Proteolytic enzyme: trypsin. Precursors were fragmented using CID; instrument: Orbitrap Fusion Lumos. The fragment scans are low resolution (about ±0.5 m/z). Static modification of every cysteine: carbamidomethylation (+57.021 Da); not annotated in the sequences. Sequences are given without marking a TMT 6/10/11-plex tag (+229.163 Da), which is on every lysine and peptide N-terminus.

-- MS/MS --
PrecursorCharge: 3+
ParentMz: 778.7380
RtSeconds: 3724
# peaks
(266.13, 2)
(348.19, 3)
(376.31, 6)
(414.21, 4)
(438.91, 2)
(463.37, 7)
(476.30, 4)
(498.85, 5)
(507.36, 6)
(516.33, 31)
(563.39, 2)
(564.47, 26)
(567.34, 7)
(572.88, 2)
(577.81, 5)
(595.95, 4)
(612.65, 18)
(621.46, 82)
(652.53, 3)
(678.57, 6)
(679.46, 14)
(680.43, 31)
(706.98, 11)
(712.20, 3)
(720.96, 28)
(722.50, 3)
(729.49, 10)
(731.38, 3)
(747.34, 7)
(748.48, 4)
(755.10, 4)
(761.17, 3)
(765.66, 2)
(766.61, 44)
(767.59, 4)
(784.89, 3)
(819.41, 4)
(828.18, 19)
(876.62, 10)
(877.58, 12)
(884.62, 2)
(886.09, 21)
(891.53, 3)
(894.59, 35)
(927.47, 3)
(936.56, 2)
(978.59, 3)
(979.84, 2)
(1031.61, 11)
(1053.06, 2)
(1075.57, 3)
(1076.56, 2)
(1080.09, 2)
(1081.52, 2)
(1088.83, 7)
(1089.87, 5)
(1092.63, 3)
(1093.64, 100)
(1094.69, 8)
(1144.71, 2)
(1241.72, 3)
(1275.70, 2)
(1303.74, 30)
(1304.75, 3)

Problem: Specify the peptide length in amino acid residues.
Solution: 17 residues long.

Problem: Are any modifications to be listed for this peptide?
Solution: No reportable modification.

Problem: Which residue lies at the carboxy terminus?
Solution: The residue is lysine (K).

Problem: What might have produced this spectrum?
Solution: SSYLPNSDPLHQSDTSK, probability 99%

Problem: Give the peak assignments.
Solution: 463.37 = y(2), 564.47 = y(3), 679.46 = y(4), 766.61 = y(5), 894.59 = y(6), 1031.61 = y(7), 516.33 = y(7)²⁺, 1144.71 = y(8), 572.88 = y(8)²⁺, 1241.72 = y(9), 621.46 = y(9)²⁺, 722.50 = y(11)²⁺, 828.18 = y(13)²⁺, 884.62 = y(14)²⁺, 567.34 = b(3), 680.43 = b(4), 891.53 = b(6), 978.59 = b(7), 1093.64 = b(8), 595.95 = b(9)²⁺, 1303.74 = b(10), 720.96 = b(11)²⁺, 784.89 = b(12)²⁺, 886.09 = b(14)²⁺, 936.56 = b(15)²⁺, 876.62 = y(6)-H2O, 612.65 = y(9)-H2O²⁺, 1075.57 = b(8)-H2O, 767.59 = y(5) 13C, 1094.69 = b(8) 13C, 1304.75 = b(10) 13C

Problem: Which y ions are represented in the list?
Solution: y2, y3, y4, y5, y6, y7, y8, y9, y11, y13 and y14.